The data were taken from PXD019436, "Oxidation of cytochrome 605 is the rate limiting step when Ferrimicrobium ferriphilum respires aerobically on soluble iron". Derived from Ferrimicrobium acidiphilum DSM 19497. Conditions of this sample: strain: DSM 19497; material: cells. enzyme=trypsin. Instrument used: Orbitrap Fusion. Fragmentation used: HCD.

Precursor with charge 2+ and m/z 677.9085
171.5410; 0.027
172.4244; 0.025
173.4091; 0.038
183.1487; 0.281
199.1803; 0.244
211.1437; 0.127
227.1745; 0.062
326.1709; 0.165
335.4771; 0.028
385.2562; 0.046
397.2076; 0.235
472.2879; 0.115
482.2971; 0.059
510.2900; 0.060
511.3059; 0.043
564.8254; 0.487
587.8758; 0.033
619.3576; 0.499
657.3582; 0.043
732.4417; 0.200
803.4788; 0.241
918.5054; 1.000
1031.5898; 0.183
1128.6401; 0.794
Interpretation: IIPIDAIFSPIR - secure, 99%
Mods: none
Elemental formula: C65H107N15O16
Precursor mass error: +0.3 ppm
Bonds covered: 8 of 11
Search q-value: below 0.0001
Species: Ferrimicrobium acidiphilum
Precursor neutral mass: 1353.802 Da
Order not shown by the fragments: P10-R12
Marked peaks:
171.5410; 0.027 "none"
172.4244; 0.025 "none"
173.4091; 0.038 "none"
183.1487; 0.281 "int(IP-CO)"
199.1803; 0.244 "a2"
211.1437; 0.127 "int(IP)"
227.1745; 0.062 "b2"
326.1709; 0.165 "int(PID)"
335.4771; 0.028 "none"
385.2562; 0.046 "y3"
397.2076; 0.235 "int(PIDA)"
472.2879; 0.115 "y4"
482.2971; 0.059 "none"
510.2900; 0.060 "int(PIDAI)"
511.3059; 0.043 "none"
564.8254; 0.487 "y10++"
587.8758; 0.033 "none"
619.3576; 0.499 "y5"
657.3582; 0.043 "int(PIDAIF)"
732.4417; 0.200 "y6"
803.4788; 0.241 "y7"
918.5054; 1.000 "y8"
1031.5898; 0.183 "y9"
1128.6401; 0.794 "y10"